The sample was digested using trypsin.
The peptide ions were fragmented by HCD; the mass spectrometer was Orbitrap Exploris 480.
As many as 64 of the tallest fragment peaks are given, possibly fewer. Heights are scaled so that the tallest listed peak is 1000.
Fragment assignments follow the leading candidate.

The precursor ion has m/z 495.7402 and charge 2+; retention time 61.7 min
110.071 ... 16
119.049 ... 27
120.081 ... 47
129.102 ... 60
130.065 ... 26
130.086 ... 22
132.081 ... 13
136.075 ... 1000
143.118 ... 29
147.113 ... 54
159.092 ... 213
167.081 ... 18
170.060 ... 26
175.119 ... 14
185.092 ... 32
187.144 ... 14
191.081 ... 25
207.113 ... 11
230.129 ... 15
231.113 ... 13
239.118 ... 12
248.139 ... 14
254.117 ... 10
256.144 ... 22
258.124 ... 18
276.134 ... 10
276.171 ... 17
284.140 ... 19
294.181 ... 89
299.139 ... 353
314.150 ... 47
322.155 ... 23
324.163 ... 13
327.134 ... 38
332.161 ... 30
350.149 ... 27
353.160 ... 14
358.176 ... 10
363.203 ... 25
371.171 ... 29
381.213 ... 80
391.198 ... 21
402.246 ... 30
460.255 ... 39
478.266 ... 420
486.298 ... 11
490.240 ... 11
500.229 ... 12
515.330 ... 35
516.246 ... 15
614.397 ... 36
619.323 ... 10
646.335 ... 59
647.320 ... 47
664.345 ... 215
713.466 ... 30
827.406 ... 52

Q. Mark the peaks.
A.
- y1, 147.11
- y2, 294.18
- y3, 381.21
- y4, 478.27
- y5, 664.35
- y6, 827.41
- b2, 327.13
- y1-H2O, 129.10
- y1-NH3, 130.09
- y2-H2O, 276.17
- y3-H2O, 363.20
- y4-H2O, 460.26
- y5-H2O, 646.34
- y5-NH3, 647.32
- y5-NH3 2+, 324.16
- a2, 299.14
- internal PS-H2O, 167.08
- internal PS, 185.09
- internal WP-CO, 256.14
- internal WP, 284.14
- internal PSF-H2O, 314.15
- internal YW-CO, 322.16
- internal PSF, 332.16
- internal YW, 350.15
- internal WPS-H2O, 353.16
- internal WPS, 371.17
- imm. F, 120.08
- imm. Y, 136.08
- imm. W, 159.09

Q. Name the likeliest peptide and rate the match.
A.
- YYWPSFK (99%)

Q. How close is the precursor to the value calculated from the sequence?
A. From the calculated m/z, 495.7396, an error of +1.2 ppm follows.

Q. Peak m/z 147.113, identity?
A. The ion observed at m/z 147.113 is y1. It represents the last residue (K), charge 1+.

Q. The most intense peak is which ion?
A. Peak m/z 136.075 -> imm. Y: the immonium ion of tyrosine.

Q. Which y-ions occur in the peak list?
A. y1, y2, y3, y4, y5 and y6.